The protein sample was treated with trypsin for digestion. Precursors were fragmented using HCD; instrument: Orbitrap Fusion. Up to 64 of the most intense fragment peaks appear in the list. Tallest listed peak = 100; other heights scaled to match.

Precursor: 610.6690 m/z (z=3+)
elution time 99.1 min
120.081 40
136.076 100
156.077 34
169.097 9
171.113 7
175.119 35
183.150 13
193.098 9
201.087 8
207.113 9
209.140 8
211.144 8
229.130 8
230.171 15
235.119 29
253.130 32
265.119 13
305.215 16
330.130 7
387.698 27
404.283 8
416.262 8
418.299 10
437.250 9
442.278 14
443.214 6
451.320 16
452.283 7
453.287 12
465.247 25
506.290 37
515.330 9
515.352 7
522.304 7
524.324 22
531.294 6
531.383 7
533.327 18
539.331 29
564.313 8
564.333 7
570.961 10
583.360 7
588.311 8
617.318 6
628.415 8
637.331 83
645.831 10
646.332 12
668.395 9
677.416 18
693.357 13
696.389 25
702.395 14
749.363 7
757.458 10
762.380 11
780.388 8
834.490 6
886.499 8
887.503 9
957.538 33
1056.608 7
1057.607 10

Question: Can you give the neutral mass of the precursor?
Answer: With 1.00728 as the proton mass, (m/z − 1.00728) × 3 = 1828.985 Da.

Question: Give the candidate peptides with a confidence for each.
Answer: {"[TMTpro]-GSGMHVAEELVAVAR": 0.99}

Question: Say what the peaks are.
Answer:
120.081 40 [?]
136.076 100 [?]
156.077 34 [?]
169.097 9 [?]
171.113 7 [?]
175.119 35 [y1]
183.150 13 [?]
193.098 9 [?]
201.087 8 [?]
207.113 9 [?]
209.140 8 [?]
211.144 8 [?]
229.130 8 [y2-NH3]
230.171 15 [?]
235.119 29 [?]
253.130 32 [?]
265.119 13 [?]
305.215 16 [cleaved tag]
330.130 7 [internal AEE]
387.698 27 [b5^2]
404.283 8 [?]
416.262 8 [y4]
418.299 10 [?]
437.250 9 [?]
442.278 14 [?]
443.214 6 [internal AEEL]
451.320 16 [?]
452.283 7 [?]
453.287 12 [?]
465.247 25 [?]
506.290 37 [b3]
515.330 9 [y5]
515.352 7 [?]
522.304 7 [?]
524.324 22 [?]
531.294 6 [?]
531.383 7 [?]
533.327 18 [?]
539.331 29 [?]
564.313 8 [?]
564.333 7 [?]
570.961 10 [?]
583.360 7 [?]
588.311 8 [?]
617.318 6 [?]
628.415 8 [y6]
637.331 83 [b4]
645.831 10 [?]
646.332 12 [?]
668.395 9 [?]
677.416 18 [?]
693.357 13 [?]
696.389 25 [?]
702.395 14 [?]
749.363 7 [?]
757.458 10 [y7]
762.380 11 [?]
780.388 8 [?]
834.490 6 [?]
886.499 8 [y8]
887.503 9 [?]
957.538 33 [y9]
1056.608 7 [y10]
1057.607 10 [?]

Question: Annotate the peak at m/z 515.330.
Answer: Ion: y5. m/z: 515.330. Corresponds to the last 5 residues (VAVAR), charge 1+.

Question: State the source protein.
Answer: Protein phosphatase 1F (Ppm1f, Q9WVR7), residues 380 to 394.

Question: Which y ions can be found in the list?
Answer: y1, y4, y5, y6, y7, y8, y9 and y10.

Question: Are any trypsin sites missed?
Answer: No missed cleavages.